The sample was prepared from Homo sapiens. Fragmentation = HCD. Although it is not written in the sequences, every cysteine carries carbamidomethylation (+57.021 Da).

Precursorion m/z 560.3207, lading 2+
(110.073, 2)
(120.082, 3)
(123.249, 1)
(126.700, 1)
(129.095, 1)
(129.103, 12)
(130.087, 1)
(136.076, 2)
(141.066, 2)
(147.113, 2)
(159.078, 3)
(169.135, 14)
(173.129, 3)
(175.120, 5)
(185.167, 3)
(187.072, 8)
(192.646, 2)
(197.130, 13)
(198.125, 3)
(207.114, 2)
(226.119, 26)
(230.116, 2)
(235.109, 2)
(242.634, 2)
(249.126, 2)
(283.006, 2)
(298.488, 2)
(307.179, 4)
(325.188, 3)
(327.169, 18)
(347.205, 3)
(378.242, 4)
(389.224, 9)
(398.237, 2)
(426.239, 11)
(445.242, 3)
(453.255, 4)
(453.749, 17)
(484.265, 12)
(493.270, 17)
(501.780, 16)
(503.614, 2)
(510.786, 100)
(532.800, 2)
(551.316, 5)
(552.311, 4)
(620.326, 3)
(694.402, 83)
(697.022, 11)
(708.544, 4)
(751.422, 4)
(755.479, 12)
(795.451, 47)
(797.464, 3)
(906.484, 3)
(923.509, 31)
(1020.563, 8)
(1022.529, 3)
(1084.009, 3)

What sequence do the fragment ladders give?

With m/z 560.3207 and charge 2+, the precursor has a neutral mass of 1118.627 Da.

y ladder, read from the C-terminal end, beginning with water plus a proton (19.018):
y1 175.120: +156.102 = R
y3 347.205: +172.085 = possibly A + T (order not shown)
y4 484.265: +137.060 = H
y6 694.402: +210.137 = possibly L/I + P (order not shown)
y7 795.451: +101.049 = T
y8 923.509: +128.058 = Q
y9 1020.563: +97.054 = P
From: last y ion; to: whole peptide (MH+); difference: 99.07 = V

b ladder as read from the N-terminus, with a proton (1.007) as the base:
b2 197.130: +196.123 = possibly P + V (order not shown)
b3 325.188: +128.058 = Q
b4 426.239: +101.051 = T

What the steps support is VPQT{210.137}H{172.085}R; they leave the rest open.

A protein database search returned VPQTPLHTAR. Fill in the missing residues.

PL accounts for the 210.137 gap (calc. 210.137).
TA accounts for the 172.085 gap (calc. 172.085).
Whole peptide: calculated 1118.620 Da, measured 1118.627.

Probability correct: 99%
Ions assigned:
  110.07 Imm-H
  169.14 a2
  175.12 y1
  197.13 b2
  198.13 internal-PQ-28
  226.12 internal-PQ
  230.12 internal-QT
  307.18 b3-18
  325.19 b3
  327.17 internal-PQT
  347.21 y3
  389.22 y7-18^2+
  426.24 b4
  453.26 y8-18^2+
  453.75 y8-17^2+
  484.27 y4
  501.78 y9-18^2+
  510.79 y9^2+
  551.32 parent-18^2+
  694.40 y6
  795.45 y7
  906.48 y8-17
  923.51 y8
  1020.56 y9